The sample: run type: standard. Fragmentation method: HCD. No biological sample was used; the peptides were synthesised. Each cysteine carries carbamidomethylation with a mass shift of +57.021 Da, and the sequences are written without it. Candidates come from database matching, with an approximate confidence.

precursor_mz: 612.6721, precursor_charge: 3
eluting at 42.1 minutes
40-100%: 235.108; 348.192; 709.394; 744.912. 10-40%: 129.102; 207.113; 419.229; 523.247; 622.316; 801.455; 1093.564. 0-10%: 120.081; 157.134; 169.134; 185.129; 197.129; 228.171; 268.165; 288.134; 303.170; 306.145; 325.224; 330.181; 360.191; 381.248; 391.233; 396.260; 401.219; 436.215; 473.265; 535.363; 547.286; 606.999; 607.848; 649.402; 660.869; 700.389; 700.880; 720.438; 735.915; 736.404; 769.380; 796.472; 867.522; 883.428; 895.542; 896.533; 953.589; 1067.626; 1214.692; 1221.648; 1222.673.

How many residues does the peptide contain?
17 amino acid residues.

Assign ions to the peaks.
436.215 (y4), 523.247 (y5 +S), 622.316 (y6 +V), 769.380 (y7 +F), 883.428 (y8 +N), 1093.564 (y10 +PI), 547.286 (y10++), 1221.648 (y11 +K), 660.869 (y12++ +V), 709.394 (y13++ +P), 744.912 (y14++ +A), 801.455 (y15++ +L), 235.108 (b2 +SF), 348.192 (b3 +L), 419.229 (b4 +A), 953.589 (b9), 1067.626 (b10 +N), 1214.692 (b11 +F), 607.848 (b11++), 700.389 (y13-H2O++), 700.880 (y13-NH3++), 736.404 (y14-NH3++), 330.181 (b3-H2O), 401.219 (b4-H2O), 207.113 (a2), 391.233 (a4), 606.999 (precursor-NH3+++), 157.134 (LA-CO internal), 169.134 (PV-CO internal), 185.129 (LA internal), 197.129 (PV internal), 228.171 (VK internal), 268.165 (APV internal), 325.224 (PVK internal), 381.248 (LAPV internal), 396.260 (APVK internal), 535.363 (PVKPI internal), 649.402 (PVKPIN internal), 120.081 (F immonium)

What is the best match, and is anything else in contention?
1. SFLAPVKPINFVSSSSR - 99%